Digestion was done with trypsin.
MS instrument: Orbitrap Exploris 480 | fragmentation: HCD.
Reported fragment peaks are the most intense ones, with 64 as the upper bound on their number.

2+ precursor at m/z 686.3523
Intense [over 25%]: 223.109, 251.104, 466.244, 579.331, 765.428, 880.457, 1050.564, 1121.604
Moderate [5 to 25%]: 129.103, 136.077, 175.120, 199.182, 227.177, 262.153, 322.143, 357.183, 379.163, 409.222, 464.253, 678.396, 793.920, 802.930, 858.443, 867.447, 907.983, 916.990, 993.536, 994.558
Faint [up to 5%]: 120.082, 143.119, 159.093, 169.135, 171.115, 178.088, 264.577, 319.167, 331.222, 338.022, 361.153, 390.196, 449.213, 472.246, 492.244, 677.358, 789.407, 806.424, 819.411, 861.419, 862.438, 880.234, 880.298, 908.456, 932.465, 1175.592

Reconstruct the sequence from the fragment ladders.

The precursor at m/z 686.3523, charge 2+, has a neutral mass of 1370.690 Da.

y ladder, starting at 19.018 for water plus a proton, read from the C-terminus:
y1 175.120: +156.102 = R
y2 262.153: +87.033 = S
y3 409.222: +147.069 = F
y4 466.244: +57.022 = G
y5 579.331: +113.087 = L/I
y6 678.396: +99.065 = V
y7 765.428: +87.032 = S
y8 880.457: +115.029 = D
y9 993.536: +113.079 = L/I
y10 1050.564: +57.028 = G
y11 1121.604: +71.040 = A
Difference between MH+ and the last y ion: 250.09 = maybe C + F, or S + Y; order not shown

From a start of one proton (1.007), the b ions read from the N-terminal end:
b2 251.104: +250.097 = maybe C + F, or S + Y; order not shown
b3 322.143: +71.039 = A
b4 379.163: +57.020 = G
b5 492.244: +113.081 = L/I

So far the sequence reads <250.097>AGLDSVLGFSR, with masses in place of the unread parts. Leu and Ile weigh the same, so both are written L.

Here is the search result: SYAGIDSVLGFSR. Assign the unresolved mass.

The gap of 250.097 is SY, calculated 250.095.
Calculated mass 1370.683 Da; observed 1370.690 Da.

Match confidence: firm, 99%
Peak labels: 175.120 = y(1), 262.153 = y(2), 409.222 = y(3), 466.244 = y(4), 579.331 = y(5), 678.396 = y(6), 765.428 = y(7), 880.457 = y(8), 993.536 = y(9), 1050.564 = y(10), 1121.604 = y(11), 251.104 = b(2), 322.143 = b(3), 379.163 = b(4), 492.244 = b(5), 449.213 = y(4)-17, 361.153 = b(4)-18, 223.109 = a(2), 464.253 = a(5), 143.119 = int GI-28, 171.115 = int GI, 120.082 = F immonium, 136.077 = Y immonium